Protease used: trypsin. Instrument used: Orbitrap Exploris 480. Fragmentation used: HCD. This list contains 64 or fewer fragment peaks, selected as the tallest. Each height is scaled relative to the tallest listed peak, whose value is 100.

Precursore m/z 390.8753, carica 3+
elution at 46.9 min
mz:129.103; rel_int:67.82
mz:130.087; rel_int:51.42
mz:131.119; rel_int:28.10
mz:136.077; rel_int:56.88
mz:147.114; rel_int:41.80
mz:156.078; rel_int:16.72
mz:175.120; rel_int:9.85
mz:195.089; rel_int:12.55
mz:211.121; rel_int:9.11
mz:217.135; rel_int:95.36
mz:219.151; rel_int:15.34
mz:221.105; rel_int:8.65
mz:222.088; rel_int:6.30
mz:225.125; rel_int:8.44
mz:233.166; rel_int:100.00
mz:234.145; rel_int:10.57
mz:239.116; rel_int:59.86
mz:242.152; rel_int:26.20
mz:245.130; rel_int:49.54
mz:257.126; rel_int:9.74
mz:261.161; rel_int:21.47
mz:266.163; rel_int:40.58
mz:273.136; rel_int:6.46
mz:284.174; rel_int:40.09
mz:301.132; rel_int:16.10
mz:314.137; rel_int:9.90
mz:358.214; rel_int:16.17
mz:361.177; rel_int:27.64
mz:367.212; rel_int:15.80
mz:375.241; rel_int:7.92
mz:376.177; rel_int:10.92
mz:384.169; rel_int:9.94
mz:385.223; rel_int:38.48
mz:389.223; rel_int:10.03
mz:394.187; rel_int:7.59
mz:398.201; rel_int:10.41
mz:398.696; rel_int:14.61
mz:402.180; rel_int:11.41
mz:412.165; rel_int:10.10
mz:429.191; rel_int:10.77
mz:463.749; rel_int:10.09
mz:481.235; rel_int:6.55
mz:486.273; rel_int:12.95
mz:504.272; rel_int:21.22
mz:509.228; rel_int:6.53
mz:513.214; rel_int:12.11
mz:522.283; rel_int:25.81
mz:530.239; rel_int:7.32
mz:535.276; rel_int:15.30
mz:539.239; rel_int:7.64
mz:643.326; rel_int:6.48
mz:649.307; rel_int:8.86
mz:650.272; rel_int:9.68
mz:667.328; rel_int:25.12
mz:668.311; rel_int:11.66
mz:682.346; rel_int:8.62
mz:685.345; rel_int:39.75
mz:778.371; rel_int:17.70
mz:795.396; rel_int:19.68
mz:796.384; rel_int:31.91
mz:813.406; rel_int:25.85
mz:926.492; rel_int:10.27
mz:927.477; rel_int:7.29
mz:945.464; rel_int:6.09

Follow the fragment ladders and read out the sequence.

The precursor m/z of 390.8753 at charge 3+ translates to a neutral mass of 1169.604 Da.

Reading from the C-terminal end, the y series starts at water plus a proton (19.018):
y1 147.114: +128.096 = K
y2 284.174: +137.060 = H
y3 385.223: +101.049 = T
y4 522.283: +137.060 = H
y5 685.345: +163.062 = Y
y6 813.406: +128.061 = Q
y7 926.492: +113.086 = L/I
MH+ - last y ion: 244.12 = possibly F + P, or L/I + M (order not shown)

Beginning at a proton (1.007), read the b ions from the N-terminus:
b2 245.130: +244.123 = possibly F + P, or L/I + M (order not shown)
b3 358.214: +113.084 = L/I
b4 486.273: +128.059 = Q

So far the sequence reads <244.123>LQYHTHK, with masses in place of the unread parts. Leu and Ile weigh the same, so both are written L.

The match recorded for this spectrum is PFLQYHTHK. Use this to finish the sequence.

244.123 = PF (calculated 244.121)
Calculated mass 1169.598 Da; observed 1169.604 Da.

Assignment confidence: high
Ion assignments: y1-H2O at 129.103, y1-NH3 at 130.087, imm. Y at 136.077, y1 at 147.114, internal-HT-CO at 211.121, a2 at 217.135, internal-HT-H2O at 221.105, internal-FL-CO at 233.166, internal-HT at 239.116, internal-LQ at 242.152, b2 at 245.130, internal-FL at 261.161, y2-H2O at 266.163, internal-YH-CO at 273.136, y2 at 284.174, internal-YH at 301.132, b3 at 358.214, y3-H2O at 367.212, internal-HTH at 376.177, internal-YHT-H2O at 384.169, y3 at 385.223, internal-FLQ at 389.223, y6-H2O++ at 398.201, y6-NH3++ at 398.696, internal-YHT at 402.180, internal-QYH at 429.191, y7++ at 463.749, b4 at 486.273, y4-H2O at 504.272, y4 at 522.283, internal-QYHT at 530.239, internal-YHTH at 539.239, y5-H2O at 667.328, y5 at 685.345, y6-H2O at 795.396, y6-NH3 at 796.384, y6 at 813.406, y7 at 926.492